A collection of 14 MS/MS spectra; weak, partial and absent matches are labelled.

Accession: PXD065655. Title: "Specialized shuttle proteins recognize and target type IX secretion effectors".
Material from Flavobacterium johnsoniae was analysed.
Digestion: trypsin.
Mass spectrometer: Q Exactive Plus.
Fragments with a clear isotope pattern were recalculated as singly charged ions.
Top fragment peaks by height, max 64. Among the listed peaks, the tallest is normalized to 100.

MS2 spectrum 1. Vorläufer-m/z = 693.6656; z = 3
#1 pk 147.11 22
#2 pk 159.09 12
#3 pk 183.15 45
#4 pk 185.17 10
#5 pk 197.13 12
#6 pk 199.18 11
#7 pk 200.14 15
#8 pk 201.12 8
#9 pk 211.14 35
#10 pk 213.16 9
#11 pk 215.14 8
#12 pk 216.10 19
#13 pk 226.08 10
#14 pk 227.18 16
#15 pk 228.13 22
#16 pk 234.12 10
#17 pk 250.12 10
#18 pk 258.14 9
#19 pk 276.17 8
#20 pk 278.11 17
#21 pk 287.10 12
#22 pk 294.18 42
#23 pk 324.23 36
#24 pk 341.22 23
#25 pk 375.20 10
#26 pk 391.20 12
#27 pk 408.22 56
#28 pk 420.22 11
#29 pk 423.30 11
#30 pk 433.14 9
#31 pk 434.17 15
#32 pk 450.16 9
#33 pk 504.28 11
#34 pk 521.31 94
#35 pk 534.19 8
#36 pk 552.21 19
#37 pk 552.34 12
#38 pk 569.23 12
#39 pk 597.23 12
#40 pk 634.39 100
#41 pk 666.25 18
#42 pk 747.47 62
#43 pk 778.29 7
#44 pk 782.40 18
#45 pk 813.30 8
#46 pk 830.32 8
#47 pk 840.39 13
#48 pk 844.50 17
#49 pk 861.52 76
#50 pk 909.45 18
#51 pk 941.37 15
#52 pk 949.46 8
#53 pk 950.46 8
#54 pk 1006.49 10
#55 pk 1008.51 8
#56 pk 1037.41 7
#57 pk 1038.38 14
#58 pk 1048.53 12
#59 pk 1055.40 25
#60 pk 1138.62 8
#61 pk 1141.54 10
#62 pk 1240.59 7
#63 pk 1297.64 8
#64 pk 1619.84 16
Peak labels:
- y1, 147.11
- internal LL-CO, 199.18
- internal NL-CO, 200.14
- internal LL, 227.18
- internal NL, 228.13
- a2, 250.12
- y2-H2O, 276.17
- b2, 278.11
- internal NGN[+0.9840], 287.10
- y2, 294.18
- internal LNF, 375.20
- y3-NH3, 391.20
- y3, 408.22
- b4-NH3, 433.14
- internal NGN[+0.9840]F, 434.17
- b4, 450.16
- y4-NH3, 504.28
- y4, 521.31
- a5, 569.23
- b5, 597.23
- y5, 634.39
- b6-H2O, 666.25
- y6, 747.47
- b7, 813.30
- y7-NH3, 844.50
- y7, 861.52
- b8, 941.37
- y16-H2O^2+, 949.46
- b9-H2O, 1037.41
- b9-NH3, 1038.38
- b9, 1055.40
- y9, 1138.62
First choice: YNGN[+0.9840]FSEQNYNLLLNFK
Confidence: 65%
Other possibilities: YN[+0.9840]GNFSEQNYNLLLNFK (confidence 30%)
Positional isomers that this scan does not fully resolve.
Precursor neutral mass: 2077.975 Da

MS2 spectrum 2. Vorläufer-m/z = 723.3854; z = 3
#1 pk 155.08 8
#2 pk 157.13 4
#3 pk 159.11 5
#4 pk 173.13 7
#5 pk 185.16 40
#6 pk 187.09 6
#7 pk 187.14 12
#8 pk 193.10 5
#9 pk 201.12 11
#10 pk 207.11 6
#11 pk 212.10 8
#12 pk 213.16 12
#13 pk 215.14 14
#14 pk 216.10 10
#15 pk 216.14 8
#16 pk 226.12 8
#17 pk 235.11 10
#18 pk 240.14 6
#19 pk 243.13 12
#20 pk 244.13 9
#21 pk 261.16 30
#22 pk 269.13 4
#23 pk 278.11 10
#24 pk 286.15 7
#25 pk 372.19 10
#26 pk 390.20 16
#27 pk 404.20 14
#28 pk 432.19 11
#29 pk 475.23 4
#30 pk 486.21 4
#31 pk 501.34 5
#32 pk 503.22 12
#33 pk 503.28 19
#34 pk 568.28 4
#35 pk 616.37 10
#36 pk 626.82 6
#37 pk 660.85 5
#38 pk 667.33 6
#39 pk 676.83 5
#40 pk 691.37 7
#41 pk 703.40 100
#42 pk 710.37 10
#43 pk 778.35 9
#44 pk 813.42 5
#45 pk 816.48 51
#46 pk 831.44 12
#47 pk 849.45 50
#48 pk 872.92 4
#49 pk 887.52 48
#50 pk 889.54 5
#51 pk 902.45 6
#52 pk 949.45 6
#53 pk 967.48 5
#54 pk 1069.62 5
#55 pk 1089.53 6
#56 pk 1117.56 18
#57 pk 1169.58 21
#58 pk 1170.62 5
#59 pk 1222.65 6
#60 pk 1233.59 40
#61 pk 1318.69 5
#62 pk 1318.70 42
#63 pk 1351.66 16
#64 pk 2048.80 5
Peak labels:
- internal PG, 155.08
- internal LS-CO, 173.13
- y3-NH3^2+, 187.09
- internal LS, 201.12
- internal FS-CO, 207.11
- internal PGG, 212.10
- internal IE-CO, 215.14
- internal SQ, 216.10
- b2, 216.14
- internal APG, 226.12
- internal FS, 235.11
- internal IE, 243.13
- y2-NH3, 244.13
- y2, 261.16
- internal PGGG, 269.13
- internal GGY, 278.11
- y3-H2O, 372.19
- y3, 390.20
- internal PGGGY, 432.19
- internal PGGGYA, 503.22
- y4, 503.28
- y5, 616.37
- b14-H2O^2+, 667.33
- b6, 691.37
- y6, 703.40
- y7, 816.48
- b8-H2O, 831.44
- b8, 849.45
- y8, 887.52
- b12, 1117.56
- y13, 1318.70
- b14, 1351.66
First choice: SKLSQFSAPGGGYAISIIENK with an M+1 precursor
Confidence: 99%
Cleavages seen: 11 of 20 | Precursor neutral mass: 2167.134 Da (M+1 peak) | Stretches of unproven order: S1-K2, L3-F6, S7-A8, P9-G12, N20-K21

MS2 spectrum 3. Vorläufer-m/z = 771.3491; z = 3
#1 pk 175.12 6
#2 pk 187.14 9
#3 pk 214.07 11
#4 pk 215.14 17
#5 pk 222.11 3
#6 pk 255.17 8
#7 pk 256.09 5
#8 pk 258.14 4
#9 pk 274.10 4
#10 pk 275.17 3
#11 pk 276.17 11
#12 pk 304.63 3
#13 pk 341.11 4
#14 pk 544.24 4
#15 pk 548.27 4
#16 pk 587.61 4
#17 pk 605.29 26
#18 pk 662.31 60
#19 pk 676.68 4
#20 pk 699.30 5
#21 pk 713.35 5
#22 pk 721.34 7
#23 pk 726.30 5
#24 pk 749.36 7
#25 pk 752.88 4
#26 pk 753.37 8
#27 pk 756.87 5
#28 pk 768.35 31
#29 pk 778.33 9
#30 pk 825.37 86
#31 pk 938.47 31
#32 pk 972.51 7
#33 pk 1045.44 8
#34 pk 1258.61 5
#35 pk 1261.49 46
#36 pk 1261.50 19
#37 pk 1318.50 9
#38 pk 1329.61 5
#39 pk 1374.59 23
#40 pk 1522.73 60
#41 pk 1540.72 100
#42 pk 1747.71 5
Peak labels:
- internal SEG-H2O, 256.09
- y2-NH3, 258.14
- internal SEG, 274.10
- y2, 275.17
- y4, 548.27
- y5, 605.29
- y6, 662.31
- b7, 726.30
- y7, 825.37
- y8, 938.47
- b12, 1261.50
- b13, 1374.59
First choice: LDHSEGSFDSADLIYGGD[+57.0215]TQK
Confidence: 40%
Precursor neutral mass: 2311.025 Da

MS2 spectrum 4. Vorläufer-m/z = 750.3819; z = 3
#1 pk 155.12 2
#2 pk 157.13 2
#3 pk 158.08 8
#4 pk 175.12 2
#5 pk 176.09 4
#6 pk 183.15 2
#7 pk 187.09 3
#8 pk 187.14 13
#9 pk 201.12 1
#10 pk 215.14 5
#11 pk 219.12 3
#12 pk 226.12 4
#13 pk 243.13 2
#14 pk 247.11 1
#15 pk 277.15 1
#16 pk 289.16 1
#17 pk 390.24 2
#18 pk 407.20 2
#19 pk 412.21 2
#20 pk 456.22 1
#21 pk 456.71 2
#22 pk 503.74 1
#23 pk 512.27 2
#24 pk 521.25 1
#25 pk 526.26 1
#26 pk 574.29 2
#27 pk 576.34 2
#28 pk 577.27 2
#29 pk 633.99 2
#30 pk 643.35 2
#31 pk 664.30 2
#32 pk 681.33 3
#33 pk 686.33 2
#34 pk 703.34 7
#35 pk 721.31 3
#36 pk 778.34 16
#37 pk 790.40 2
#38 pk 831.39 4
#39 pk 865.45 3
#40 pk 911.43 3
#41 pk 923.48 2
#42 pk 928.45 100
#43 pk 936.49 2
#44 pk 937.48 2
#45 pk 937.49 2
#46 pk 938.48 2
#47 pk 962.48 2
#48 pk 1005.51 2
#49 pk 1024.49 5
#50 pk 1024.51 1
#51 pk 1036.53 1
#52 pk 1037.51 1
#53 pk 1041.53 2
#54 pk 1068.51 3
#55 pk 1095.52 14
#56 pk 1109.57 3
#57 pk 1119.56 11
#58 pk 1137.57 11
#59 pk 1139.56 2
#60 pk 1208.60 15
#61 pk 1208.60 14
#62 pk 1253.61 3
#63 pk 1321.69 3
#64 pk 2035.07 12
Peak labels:
- y1, 175.12
- a2, 183.15
- internal PQ, 226.12
- y2, 289.16
- y6-H2O^2+, 407.20
- b10^2+, 512.27
- b5-H2O, 526.26
- y4, 574.29
- b6, 681.33
- y5, 703.34
- y6, 831.39
- b8, 865.45
- y7, 928.45
- b9, 936.49
- b10-H2O, 1005.51
- y8, 1041.53
- a11, 1109.57
- b11-H2O, 1119.56
- b11, 1137.57
- b12, 1208.60
- b13, 1321.69
First choice: IPFADHIAASNALPQED[+57.0215]INR
Confidence: 70%
Precursor neutral mass: 2248.124 Da

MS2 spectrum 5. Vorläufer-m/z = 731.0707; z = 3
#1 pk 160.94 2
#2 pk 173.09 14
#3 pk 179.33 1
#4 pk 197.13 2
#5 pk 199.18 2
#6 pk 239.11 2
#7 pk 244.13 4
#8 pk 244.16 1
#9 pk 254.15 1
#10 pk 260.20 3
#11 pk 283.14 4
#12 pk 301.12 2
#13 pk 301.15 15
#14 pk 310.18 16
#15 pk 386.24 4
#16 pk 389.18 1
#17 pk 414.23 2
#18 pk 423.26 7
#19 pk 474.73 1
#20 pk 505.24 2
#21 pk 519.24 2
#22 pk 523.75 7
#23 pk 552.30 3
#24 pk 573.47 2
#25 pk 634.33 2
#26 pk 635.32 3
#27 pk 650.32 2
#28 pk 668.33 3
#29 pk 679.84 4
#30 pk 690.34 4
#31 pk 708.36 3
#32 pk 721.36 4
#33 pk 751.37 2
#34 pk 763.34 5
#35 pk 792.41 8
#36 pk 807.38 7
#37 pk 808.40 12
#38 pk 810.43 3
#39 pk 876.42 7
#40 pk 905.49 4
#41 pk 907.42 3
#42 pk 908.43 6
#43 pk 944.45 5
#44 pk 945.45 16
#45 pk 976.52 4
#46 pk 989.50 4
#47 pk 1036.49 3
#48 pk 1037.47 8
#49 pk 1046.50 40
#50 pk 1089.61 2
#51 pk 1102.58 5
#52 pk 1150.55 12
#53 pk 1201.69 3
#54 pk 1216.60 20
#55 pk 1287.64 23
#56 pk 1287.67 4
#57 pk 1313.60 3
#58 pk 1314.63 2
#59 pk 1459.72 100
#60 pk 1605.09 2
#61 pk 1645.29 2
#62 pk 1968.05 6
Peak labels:
- y2, 260.20
- b3-NH3, 389.18
- b7, 763.34
- y7, 792.41
- b8, 876.42
- y8, 905.49
- y9, 976.52
- b9, 989.50
- y10, 1089.61
- b10, 1102.58
First choice: KYNN[+0.9840]GANLLLLAISSDKDLK
Confidence: 60%
Other possibilities: KYNNGAN[+0.9840]LLLLAISSDKDLK (confidence 20%); KYN[+0.9840]NGANLLLLAISSDKDLK (confidence 10%)
Positional isomers that this scan does not fully resolve.
Precursor neutral mass: 2190.190 Da

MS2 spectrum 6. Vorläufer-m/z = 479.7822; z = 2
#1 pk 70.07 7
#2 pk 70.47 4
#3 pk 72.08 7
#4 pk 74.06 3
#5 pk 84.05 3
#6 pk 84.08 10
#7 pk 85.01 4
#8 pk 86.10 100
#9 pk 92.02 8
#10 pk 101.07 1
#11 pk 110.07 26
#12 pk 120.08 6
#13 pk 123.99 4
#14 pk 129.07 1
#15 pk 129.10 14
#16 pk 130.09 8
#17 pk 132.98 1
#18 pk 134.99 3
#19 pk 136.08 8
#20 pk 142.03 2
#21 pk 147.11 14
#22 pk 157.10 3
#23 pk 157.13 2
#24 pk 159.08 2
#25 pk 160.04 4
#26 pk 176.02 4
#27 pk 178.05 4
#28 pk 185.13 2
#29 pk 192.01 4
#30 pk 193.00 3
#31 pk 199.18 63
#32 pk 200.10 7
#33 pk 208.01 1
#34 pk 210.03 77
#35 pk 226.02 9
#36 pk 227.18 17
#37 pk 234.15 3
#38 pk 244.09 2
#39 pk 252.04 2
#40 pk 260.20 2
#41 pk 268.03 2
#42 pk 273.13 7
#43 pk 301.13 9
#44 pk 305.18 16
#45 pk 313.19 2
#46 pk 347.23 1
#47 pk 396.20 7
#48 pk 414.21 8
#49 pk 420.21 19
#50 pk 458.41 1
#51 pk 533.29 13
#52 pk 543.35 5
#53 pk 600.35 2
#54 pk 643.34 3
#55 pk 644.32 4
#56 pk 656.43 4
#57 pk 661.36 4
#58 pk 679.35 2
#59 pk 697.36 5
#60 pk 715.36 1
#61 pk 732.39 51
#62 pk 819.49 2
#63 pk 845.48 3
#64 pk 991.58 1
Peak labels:
- immonium Q-NH3, 84.05
- immonium K-NH3, 84.08
- immonium L/I, 86.10
- immonium Q, 101.07
- y1-H2O, 129.10
- y1-NH3, 130.09
- y1, 147.11
- internal IA-CO, 157.13
- internal AS, 159.08
- internal IA, 185.13
- a2, 199.18
- internal AQ, 200.10
- b2, 227.18
- y2, 234.15
- y3, 305.18
- internal IAQ, 313.19
- y4, 420.21
- y5, 533.29
- y6-H2O, 643.34
- y6-NH3, 644.32
- y6, 661.36
- y7-NH3, 715.36
- y7, 732.39
- y8, 845.48
First choice: LIAQLN[+0.9840]ASK
Confidence: 99%
Mass error: +0.4 ppm | Cleavages seen: 8 of 8 | Precursor neutral mass: 957.550 Da | Stretches of unproven order: none

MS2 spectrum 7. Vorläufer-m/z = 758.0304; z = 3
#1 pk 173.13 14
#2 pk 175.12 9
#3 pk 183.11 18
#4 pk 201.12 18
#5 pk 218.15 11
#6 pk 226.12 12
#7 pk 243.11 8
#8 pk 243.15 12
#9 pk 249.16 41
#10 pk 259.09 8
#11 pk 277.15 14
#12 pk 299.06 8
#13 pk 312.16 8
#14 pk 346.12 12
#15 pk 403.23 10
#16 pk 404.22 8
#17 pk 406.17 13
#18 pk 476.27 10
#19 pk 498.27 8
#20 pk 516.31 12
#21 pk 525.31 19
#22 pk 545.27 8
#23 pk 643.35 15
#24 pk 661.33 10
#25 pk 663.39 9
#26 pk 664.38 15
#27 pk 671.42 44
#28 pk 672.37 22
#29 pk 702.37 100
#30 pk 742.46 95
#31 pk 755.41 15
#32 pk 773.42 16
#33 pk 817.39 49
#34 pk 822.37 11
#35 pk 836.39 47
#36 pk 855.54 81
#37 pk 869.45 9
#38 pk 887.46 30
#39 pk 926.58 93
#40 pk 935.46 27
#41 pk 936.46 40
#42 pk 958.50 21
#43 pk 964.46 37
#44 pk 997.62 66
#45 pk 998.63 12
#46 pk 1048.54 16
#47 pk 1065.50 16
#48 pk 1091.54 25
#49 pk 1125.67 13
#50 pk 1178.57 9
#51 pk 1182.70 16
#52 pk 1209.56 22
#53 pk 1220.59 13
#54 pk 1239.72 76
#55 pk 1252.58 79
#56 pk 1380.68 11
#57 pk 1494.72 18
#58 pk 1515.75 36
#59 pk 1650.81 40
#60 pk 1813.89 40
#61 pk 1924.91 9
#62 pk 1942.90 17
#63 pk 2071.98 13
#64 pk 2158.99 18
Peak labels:
- a2, 173.13
- y3^2+, 183.11
- b2, 201.12
- y2, 218.15
- b3-H2O, 312.16
- internal SEE, 346.12
- y5, 664.38
- y14-NH3^2+, 817.39
- y10, 1252.58
- y11, 1380.68
- y12, 1494.72
- y14, 1650.81
- y15, 1813.89
- y16-H2O, 1924.91
- y16, 1942.90
- y17, 2071.98
- y18, 2158.99
First choice: LSEEYGVNKPFNDDE[+57.0215]LFAK
Confidence: 50%
Other possibilities: LSEEYGVNKPFND[+57.0215]DELFAK (confidence 10%); LSEEYGVNKPFNDD[+57.0215]ELFAK (confidence 5%)
Positional isomers that this scan does not fully resolve.
Precursor neutral mass: 2271.069 Da

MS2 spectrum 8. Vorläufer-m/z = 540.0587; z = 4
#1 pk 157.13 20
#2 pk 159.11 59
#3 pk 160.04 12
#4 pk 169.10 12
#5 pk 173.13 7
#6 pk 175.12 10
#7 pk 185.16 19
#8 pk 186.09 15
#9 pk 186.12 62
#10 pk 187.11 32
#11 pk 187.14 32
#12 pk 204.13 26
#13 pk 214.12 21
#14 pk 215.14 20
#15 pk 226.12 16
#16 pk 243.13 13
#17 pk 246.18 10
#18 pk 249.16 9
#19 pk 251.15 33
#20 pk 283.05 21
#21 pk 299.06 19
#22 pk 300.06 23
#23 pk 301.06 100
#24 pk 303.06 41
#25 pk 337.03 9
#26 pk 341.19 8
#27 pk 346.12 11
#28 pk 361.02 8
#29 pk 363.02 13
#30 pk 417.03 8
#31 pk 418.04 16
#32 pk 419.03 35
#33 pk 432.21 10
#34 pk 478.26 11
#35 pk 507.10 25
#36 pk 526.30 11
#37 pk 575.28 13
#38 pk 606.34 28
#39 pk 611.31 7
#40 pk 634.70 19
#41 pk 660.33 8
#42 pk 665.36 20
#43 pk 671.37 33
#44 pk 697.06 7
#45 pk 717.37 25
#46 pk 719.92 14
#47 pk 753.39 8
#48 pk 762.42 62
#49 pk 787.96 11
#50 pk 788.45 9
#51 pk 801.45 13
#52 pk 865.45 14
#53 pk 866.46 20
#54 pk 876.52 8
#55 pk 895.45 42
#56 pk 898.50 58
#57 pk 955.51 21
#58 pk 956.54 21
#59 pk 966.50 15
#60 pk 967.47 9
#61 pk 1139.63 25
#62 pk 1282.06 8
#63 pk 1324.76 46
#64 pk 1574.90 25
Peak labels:
- y2, 246.18
- y11^2+, 606.34
- y14^2+, 787.96
- y7, 801.45
- y8, 898.50
- b18^2+, 956.54
- y12, 1324.76
- y14, 1574.90
First choice: AGQNVLHILAGK[+57.0215]PNQAEIVK
Confidence: 30%
Precursor neutral mass: 2156.206 Da

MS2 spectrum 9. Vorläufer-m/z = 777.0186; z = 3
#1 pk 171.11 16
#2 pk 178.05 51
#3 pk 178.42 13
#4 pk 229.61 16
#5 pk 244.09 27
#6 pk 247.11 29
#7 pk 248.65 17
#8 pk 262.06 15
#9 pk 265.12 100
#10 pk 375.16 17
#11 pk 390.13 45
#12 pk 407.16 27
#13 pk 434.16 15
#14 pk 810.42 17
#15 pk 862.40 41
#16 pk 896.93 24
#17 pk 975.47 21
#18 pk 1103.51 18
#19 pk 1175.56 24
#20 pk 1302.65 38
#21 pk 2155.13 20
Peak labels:
- internal DQ, 244.09
- a2, 265.12
- b3-H2O, 390.13
- internal YDQ, 407.16
- y7, 862.40
- y16^2+, 896.93
- y8, 975.47
- y9, 1103.51
First choice: EYDQAANSFQAQIDNNKEDK with an M+1 precursor
Confidence: 60%
Precursor neutral mass: 2328.034 Da (M+1 peak)

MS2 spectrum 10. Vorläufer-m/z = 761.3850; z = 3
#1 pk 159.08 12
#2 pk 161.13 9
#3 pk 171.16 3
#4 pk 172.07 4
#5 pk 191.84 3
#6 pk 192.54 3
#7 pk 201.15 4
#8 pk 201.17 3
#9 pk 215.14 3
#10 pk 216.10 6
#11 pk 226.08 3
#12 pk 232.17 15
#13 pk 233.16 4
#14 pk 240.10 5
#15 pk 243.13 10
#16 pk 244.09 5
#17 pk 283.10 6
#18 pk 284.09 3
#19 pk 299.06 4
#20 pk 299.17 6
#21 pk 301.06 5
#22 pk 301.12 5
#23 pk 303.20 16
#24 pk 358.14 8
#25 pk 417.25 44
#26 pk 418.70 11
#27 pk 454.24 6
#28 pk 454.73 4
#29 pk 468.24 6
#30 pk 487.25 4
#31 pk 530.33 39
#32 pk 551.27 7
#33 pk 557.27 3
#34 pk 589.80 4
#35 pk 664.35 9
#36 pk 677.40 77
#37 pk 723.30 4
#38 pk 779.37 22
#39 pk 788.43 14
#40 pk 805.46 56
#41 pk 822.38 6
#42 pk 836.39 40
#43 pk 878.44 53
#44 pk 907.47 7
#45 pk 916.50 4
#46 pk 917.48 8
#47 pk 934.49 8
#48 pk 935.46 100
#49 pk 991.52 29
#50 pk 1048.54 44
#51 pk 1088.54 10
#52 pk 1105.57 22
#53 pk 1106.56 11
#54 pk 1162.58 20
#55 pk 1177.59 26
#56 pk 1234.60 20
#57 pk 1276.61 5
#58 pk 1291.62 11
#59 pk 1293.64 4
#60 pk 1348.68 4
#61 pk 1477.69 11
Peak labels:
- b8, 878.44
- y8-H2O, 916.50
- y8-NH3, 917.48
- y8, 934.49
- y9, 1048.54
- b10-H2O, 1088.54
- b10, 1106.56
- b11, 1234.60
First choice: SVK[+57.0215]NSSFADIQNSSIKGWEK
Confidence: 15%
Other possibilities: [+57.0215]-SVKNSSFADIQNSSIKGWEK (confidence 10%)
Positional isomers that this scan does not fully resolve.
Precursor neutral mass: 2281.133 Da

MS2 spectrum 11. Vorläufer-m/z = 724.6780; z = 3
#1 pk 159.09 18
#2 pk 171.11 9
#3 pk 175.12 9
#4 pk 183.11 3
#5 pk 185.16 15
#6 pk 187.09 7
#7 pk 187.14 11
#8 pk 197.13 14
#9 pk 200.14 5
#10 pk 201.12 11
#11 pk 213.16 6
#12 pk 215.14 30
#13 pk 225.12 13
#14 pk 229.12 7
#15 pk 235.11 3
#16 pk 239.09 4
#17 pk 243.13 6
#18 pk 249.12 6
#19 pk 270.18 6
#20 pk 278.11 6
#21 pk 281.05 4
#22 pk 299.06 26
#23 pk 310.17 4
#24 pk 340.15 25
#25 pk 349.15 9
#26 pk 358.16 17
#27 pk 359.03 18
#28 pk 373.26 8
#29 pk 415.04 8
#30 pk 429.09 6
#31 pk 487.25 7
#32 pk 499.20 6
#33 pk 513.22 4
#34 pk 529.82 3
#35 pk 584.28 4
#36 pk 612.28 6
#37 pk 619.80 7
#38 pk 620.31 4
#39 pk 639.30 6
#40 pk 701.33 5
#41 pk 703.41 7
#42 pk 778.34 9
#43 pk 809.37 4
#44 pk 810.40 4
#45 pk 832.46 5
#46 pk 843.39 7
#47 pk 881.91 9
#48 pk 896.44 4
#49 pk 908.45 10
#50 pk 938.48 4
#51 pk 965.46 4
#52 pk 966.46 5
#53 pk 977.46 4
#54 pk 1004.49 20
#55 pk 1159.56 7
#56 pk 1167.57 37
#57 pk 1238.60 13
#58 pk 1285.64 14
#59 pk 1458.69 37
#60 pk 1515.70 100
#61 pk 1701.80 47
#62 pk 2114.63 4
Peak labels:
- immonium W, 159.09
- y1, 175.12
- internal LD-CO, 201.12
- a2, 215.14
- b2-H2O, 225.12
- internal LD, 229.12
- b2, 243.13
- internal GGY, 278.11
- b3-H2O, 340.15
- internal GGYA, 349.15
- b3, 358.16
- y3, 373.26
- y9^2+, 584.28
- y10^2+, 619.80
- b5-H2O, 639.30
- y11^2+, 701.33
- y6, 703.41
- y7, 832.46
- y16^2+, 965.46
- y8, 1004.49
- y9, 1167.57
- y10, 1238.60
- y12, 1458.69
- y13, 1515.70
- y14, 1701.80
First choice: ELDLWGGYAYD[+57.0215]ESKDVVR
Confidence: 85%
Mass error: -2.3 ppm | Cleavages seen: 13 of 17 | Precursor neutral mass: 2171.012 Da | Stretches of unproven order: E1-L2, S13-D15

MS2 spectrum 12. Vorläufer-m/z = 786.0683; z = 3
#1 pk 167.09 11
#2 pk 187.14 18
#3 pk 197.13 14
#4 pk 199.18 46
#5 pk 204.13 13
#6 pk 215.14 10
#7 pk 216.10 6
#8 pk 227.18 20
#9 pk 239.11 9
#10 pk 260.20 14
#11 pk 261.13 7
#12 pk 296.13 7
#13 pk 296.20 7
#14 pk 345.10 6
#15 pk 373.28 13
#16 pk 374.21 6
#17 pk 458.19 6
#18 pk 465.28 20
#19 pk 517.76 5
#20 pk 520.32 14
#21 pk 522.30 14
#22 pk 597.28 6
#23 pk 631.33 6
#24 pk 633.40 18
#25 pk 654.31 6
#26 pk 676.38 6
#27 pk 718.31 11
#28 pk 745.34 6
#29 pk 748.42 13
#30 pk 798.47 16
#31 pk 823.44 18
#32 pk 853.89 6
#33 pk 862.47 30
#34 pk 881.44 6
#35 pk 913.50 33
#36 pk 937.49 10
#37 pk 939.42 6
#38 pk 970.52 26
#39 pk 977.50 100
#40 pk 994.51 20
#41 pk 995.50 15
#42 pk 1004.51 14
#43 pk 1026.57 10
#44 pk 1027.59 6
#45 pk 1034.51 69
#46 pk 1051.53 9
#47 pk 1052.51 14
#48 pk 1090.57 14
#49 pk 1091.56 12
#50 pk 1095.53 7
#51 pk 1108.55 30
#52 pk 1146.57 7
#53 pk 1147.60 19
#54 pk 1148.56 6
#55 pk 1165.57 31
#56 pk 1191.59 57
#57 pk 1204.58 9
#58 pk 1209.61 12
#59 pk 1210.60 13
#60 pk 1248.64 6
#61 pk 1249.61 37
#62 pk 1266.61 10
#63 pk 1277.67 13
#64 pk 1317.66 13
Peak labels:
- y3^2+, 187.14
- internal IT-H2O, 197.13
- a2, 199.18
- internal IT, 215.14
- internal NT, 216.10
- b2, 227.18
- internal TH, 239.11
- y2, 260.20
- internal IM[+15.9949], 261.13
- y3, 373.28
- internal IM[+15.9949]L, 374.21
- b4, 465.28
- y8^2+, 517.76
- y4, 520.32
- y5, 633.40
- b6, 676.38
- y6, 748.42
- y7-CH4SO, 798.47
- b7, 823.44
- b15-NH3^2+, 853.89
- y7, 862.47
- b8, 937.49
- y8-CH4SO, 970.52
- b9-NH3, 977.50
- b9, 994.51
- y8, 1034.51
- b10, 1108.55
- y9, 1147.60
- b11-H2O, 1191.59
- b11, 1209.61
- y10, 1248.64
First choice: IITHPNFNGNTLD[+57.0215]NDIM[+15.9949]LIK
Confidence: 70%
Precursor neutral mass: 2355.183 Da

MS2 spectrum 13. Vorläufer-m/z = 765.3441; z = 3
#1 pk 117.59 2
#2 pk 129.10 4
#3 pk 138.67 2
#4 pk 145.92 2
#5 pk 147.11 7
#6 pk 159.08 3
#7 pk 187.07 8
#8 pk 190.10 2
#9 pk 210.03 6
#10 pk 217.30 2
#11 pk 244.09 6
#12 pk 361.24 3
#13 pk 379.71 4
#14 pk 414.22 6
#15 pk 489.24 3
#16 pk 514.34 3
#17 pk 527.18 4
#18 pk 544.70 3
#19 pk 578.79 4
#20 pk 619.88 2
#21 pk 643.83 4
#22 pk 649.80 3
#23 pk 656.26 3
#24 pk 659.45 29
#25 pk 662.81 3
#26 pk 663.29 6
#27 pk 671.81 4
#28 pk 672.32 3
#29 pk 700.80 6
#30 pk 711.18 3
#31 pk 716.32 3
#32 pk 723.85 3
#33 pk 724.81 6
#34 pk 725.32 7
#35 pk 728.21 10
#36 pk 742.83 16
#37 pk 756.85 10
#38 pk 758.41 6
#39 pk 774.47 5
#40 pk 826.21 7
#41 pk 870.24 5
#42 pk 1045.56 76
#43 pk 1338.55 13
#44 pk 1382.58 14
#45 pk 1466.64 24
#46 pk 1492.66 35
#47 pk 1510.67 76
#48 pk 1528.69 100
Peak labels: no assignments
First choice: no peptide assigned
Precursor neutral mass: 2293.010 Da

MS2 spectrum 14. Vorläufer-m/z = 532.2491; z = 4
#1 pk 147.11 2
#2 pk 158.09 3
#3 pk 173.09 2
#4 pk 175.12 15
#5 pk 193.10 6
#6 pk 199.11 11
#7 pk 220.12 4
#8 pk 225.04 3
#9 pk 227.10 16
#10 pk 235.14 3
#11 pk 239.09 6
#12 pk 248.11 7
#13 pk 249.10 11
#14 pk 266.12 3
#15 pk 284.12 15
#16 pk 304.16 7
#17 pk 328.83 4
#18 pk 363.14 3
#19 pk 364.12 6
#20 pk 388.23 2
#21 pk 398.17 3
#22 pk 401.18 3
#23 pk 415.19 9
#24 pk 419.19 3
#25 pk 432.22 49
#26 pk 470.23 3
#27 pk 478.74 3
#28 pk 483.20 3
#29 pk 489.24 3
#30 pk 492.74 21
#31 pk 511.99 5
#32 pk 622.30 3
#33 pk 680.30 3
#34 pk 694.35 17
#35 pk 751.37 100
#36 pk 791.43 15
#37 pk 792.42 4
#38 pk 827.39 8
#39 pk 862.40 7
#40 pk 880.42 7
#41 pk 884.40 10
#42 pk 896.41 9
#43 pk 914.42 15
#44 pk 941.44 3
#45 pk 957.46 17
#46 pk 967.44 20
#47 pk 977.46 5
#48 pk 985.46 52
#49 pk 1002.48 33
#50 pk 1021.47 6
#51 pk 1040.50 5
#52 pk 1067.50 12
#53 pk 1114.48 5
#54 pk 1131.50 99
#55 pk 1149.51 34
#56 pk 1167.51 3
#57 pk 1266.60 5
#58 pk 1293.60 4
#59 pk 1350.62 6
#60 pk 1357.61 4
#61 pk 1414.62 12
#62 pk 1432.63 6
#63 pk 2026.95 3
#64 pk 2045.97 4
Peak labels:
- y1-NH3, 158.09
- y1, 175.12
- internal PE-CO, 199.11
- internal PE, 227.10
- b2-H2O, 248.11
- b2-NH3, 249.10
- b2, 266.12
- internal PEG, 284.12
- y2, 304.16
- b3-H2O, 363.14
- b3-NH3, 364.12
- y3-NH3, 415.19
- y3, 432.22
- y8^2+, 489.24
- y5, 694.35
- y6, 751.37
- y7-H2O, 862.40
- y7, 880.42
- y8, 977.46
- b9-H2O, 1131.50
- b9, 1149.51
- b11-H2O, 1357.61
- b12-H2O, 1414.62
- b12, 1432.63
First choice: QHDFFK[+57.0215]SAMPEGYVQER
Confidence: 50%
Other possibilities: QHDFFKSAM[+57.0215]PEGYVQER (confidence 20%)
Positional isomers that this scan does not fully resolve.
Precursor neutral mass: 2124.967 Da